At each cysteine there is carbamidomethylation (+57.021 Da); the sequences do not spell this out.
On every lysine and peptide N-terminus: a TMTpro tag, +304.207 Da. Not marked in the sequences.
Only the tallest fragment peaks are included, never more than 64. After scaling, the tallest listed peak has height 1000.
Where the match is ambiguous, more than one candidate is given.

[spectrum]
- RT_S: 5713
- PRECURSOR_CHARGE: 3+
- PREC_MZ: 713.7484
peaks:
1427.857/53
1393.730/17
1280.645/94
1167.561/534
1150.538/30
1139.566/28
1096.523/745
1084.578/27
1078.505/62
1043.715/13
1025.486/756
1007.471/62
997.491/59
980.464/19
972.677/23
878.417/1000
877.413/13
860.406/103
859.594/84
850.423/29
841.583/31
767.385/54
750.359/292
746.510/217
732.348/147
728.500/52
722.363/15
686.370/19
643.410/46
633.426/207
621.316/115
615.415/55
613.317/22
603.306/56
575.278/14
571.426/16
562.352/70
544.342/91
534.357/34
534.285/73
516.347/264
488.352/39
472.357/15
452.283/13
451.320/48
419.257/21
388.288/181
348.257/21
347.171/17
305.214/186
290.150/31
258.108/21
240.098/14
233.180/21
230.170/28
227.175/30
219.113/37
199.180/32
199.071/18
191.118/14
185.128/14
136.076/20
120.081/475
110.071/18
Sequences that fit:
  NDSEQFAALLLVT[-18.0106]K - 90%
Formula: C85[13C]14H161N19[15N]4O28; Calculated monoisotopic mass: 2138.2232 Da; Backbone bonds with an ion: 13 of 13; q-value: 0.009; From protein: Neurochondrin (Ncdn, O35095); Protein positions: 48-61; Observed mass: 2138.223 Da; Order not fixed by the main ion series: none
Peaks accounted for:
imm(F)	120.081
internal AL	185.128
internal FA-CO	191.118
internal LL-CO	199.180
internal FA	219.113
internal LL	227.175
internal EQ-H2O	240.098
internal EQ	258.108
internal FAA	290.150
whole tag	305.214
internal QFA	347.171
b(1)	419.257
y(1)	451.320
y(2)-H2O	516.347
b(2)	534.285
y(2)	534.357
b(3)-H2O	603.306
y(3)-H2O	615.415
b(3)	621.316
y(3)	633.426
a(4)	722.363
y(4)-H2O	728.500
b(4)-H2O	732.348
y(4)	746.510
b(4)	750.359
y(5)-H2O	841.583
a(5)	850.423
y(5)	859.594
b(5)-H2O	860.406
b(5)	878.417
y(6)	972.677
a(6)	997.491
b(6)-H2O	1007.471
b(6)	1025.486
y(7)	1043.715
b(7)-H2O	1078.505
b(7)	1096.523
a(8)	1139.566
b(8)-NH3	1150.538
b(8)	1167.561
b(9)	1280.645
b(10)	1393.730

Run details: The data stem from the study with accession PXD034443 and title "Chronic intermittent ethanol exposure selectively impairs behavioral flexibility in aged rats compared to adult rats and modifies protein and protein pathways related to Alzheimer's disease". The sample was prepared from Rattus norvegicus. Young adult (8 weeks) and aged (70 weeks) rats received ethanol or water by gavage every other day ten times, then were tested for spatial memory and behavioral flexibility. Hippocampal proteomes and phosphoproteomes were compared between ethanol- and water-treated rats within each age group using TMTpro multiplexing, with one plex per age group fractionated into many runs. Sample details: material: hippocampus; time: aged (70 weeks old at start); tmt mix: ethanol gavage and water gavage rats; fraction: 9. Enzyme used for proteolysis: trypsin. The instrument was Q Exactive HF.